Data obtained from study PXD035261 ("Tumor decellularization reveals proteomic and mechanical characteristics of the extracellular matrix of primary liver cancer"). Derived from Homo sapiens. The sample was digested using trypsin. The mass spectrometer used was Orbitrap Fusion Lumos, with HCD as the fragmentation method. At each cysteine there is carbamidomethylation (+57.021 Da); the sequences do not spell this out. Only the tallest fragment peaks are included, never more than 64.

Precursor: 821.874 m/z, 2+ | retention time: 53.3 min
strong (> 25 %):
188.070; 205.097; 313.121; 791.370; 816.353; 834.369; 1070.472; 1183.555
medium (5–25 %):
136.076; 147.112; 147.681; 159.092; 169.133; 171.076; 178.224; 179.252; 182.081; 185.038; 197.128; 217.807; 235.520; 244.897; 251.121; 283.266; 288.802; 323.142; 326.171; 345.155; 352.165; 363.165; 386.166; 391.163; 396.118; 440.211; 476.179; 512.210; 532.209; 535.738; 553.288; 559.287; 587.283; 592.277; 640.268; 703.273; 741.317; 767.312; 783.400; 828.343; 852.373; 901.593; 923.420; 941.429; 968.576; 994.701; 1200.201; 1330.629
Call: DGTTHQTSLELFMY
Probability correct: 0.99
Not ruled out: nothing close
PTMs: none
Formula: C72H107N17O25S
Calculated monoisotopic mass: 1641.7345 Da
Explained intensity: 36%
Protein match: Argininosuccinate synthase (ASS1, P00966)
Specificity: one end was not made by the enzyme
Peaks accounted for:
b10	1070.47
b11	1183.56
y2	313.12
b12	1330.63
b10(2+)	535.74
b9-H2O	923.42
b6	640.27
b9	941.43
b7	741.32
immonium Y	136.08
b8	828.34
y1	182.08
b5	512.21
b11(2+)	592.28